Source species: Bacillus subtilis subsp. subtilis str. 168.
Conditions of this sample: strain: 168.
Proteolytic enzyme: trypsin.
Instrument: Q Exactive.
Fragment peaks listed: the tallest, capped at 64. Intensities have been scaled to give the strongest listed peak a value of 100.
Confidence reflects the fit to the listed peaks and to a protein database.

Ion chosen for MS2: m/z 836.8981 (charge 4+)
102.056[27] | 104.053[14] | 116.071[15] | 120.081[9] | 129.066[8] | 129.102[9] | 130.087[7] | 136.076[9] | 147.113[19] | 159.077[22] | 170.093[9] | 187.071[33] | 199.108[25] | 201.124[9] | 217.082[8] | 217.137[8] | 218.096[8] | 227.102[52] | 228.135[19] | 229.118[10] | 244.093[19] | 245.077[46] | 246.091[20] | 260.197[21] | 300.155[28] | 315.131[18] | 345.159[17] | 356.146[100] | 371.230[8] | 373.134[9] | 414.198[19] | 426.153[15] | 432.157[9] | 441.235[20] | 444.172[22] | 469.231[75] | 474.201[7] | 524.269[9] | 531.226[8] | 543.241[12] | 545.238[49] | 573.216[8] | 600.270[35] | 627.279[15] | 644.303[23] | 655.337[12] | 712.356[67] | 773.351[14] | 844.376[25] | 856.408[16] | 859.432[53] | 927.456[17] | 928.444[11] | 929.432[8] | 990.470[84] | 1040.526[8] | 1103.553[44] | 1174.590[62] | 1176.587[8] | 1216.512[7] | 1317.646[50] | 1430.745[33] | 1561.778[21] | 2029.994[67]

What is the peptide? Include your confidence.
#1 DAINMVEAGADEVPEEIMLE[Methyl]AIMFGHEEIK 0.90

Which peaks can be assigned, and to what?
y1 (147.113), y2 (260.197), y5 (655.337), y6 (712.356), y7 (859.432), y8 (990.470), y9 (1103.553), y10 (1174.590), y11 (1317.646), y12 (1430.745), y13 (1561.778), y17 (2029.994), b2 (187.071), b3 (300.155), b4 (414.198), b5 (545.238), b6 (644.303), b7 (773.351), b8 (844.376), b12 (1216.512), y1-H2O (129.102), y1-NH3 (130.087), y3-H2O (371.230), b6-NH3 (627.279), a2 (159.077), internal AG (129.066), internal PE-CO (199.108), internal VE-CO (201.124), internal DE-CO (217.082), internal NM-CO (218.096), internal PE (227.102), internal IN (228.135), internal VE (229.118), internal GAD (244.093), internal DE (245.077), internal NM (246.091), internal AGAD (315.131), internal NMV (345.159), internal PEE (356.146), internal GADE (373.134), internal PEEI (469.231), internal NMVE (474.201), internal PEEIM (600.270), imm E (102.056), imm M (104.053), imm F (120.081)

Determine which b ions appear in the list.
b2, b3, b4, b5, b6, b7, b8 and b12.

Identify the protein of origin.
Polyribonucleotide nucleotidyltransferase (pnp, P50849), residues 184 to 213.

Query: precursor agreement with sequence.
m/z (calc) = 836.8988; error = -0.9 ppm.